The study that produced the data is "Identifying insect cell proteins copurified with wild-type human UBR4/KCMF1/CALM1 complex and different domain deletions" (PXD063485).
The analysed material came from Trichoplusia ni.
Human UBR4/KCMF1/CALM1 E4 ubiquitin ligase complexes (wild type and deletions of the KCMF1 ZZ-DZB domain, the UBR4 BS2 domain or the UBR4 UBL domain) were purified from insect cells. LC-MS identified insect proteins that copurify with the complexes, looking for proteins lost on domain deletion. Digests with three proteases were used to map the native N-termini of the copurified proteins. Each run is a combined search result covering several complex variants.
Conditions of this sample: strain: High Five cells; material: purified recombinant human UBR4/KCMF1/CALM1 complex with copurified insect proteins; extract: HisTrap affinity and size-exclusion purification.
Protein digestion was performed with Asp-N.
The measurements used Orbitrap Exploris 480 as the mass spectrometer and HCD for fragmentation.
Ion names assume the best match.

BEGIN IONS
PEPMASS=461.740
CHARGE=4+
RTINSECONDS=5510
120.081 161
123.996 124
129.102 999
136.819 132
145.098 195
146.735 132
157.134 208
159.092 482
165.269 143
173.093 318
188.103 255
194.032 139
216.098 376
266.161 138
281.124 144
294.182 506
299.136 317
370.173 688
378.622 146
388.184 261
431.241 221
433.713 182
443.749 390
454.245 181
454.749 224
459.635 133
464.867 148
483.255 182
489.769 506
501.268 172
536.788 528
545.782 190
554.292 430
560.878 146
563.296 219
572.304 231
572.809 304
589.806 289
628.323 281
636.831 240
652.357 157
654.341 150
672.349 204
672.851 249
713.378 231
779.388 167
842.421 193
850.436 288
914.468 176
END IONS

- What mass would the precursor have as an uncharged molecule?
  The value is 1842.931 Da, the product of (m/z − 1.00728) and 4.

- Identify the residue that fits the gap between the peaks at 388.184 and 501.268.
  The gap amounts to 113.084; the matching residue is leucine or isoleucine (L/I) at residue mass 113.084.

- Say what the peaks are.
  294.182: y(2) +KF, 431.241: y(3) +H, 443.749: y(7)++, 536.788: y(8)++ +W, 636.831: y(10)++ +EA, 672.349: y(11)++ +A, 216.098: b(2) +NT, 388.184: b(4) +TA, 501.268: b(5) +I, 572.304: b(6) +A, 299.136: b(3)-H2O, 370.173: b(4)-H2O, 483.255: b(5)-H2O, 554.292: b(6)-H2O, 188.103: a(2), 145.098: int(TA-CO), 173.093: int(TA), 266.161: int(HK), 120.081: immonium F, 159.092: immonium W, 672.851: y(11)++ iso1

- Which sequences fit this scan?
    NTTAIAEAWARLDHKF, very high

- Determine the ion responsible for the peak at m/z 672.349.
  Assignment for m/z 672.349: y(11)++, i.e. the last 11 residues (AEAWARLDHKF), charge 2+.

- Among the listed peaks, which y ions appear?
  y2, y3, y7, y8, y10 and y11.